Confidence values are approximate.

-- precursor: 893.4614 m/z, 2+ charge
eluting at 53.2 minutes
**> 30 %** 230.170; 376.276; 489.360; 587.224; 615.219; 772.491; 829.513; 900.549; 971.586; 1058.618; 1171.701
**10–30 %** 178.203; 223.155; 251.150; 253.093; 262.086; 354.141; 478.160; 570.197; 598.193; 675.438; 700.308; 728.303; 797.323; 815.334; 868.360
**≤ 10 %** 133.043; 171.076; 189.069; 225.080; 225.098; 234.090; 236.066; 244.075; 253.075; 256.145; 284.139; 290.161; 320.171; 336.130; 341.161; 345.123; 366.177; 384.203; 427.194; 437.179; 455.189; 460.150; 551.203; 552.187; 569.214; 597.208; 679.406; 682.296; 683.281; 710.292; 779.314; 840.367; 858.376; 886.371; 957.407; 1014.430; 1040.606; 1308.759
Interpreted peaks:
- y(1)+, 376.276
- y(2)+, 489.360
- y(3)+, 675.438
- y(4)+, 772.491
- y(5)+, 829.513
- y(6)+, 900.549
- y(7)+, 971.586
- y(8)+, 1058.618
- y(9)+, 1171.701
- y(10)+, 1308.759
- b(2)+, 262.086
- b(4)+, 478.160
- b(5)+, 615.219
- b(6)+, 728.303
- b(7)+, 815.334
- b(8)+, 886.371
- b(9)+, 957.407
- b(10)+, 1014.430
- y(8)-H2O+, 1040.606
- b(2)-H2O+, 244.075
- b(3)-H2O+, 345.123
- b(4)-H2O+, 460.150
- b(5)-H2O+, 597.208
- b(6)-H2O+, 710.292
- b(7)-H2O+, 797.323
- b(8)-H2O+, 868.360
- a(1)+, 133.043
- a(2)+, 234.090
- a(5)+, 587.224
- a(6)+, 700.308
- a(8)+, 858.376
- HI-CO internal, 223.155
- DH-CO internal, 225.098
- HI internal, 251.150
- DH internal, 253.093
- PW-CO internal, 256.145
- PW internal, 284.139
- TDH-H2O internal, 336.130
- GPW internal, 341.161
- TDH internal, 354.141
- DHI internal, 366.177
- TTDH internal, 455.189
- whole tag, 230.170
Best candidate: C[+57.0215]TTDHISAAGPWLK[+229.1629]
Probability: 0.99
Molecular formula: C76[13C]4H125N20[15N]O23S
Monoisotopic mass: 1784.9082 Da
Matched intensity: 89%
Organism: Mus musculus
Precursor neutral mass: 1784.908 Da
Order not shown by the fragments: C1-T2, T3-D4

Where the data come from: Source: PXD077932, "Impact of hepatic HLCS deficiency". Biological source: Mus musculus. Experimental condition: run type: fraction series; material: liver; genotype: Hlcs floxed; time: 24 h fasted; tmt mix: eGFP-injected control and iCre-injected Hlcs liver knockout; fraction: 13. Proteins were subjected to digestion with trypsin. Acquisition: HCD on Orbitrap Fusion Lumos.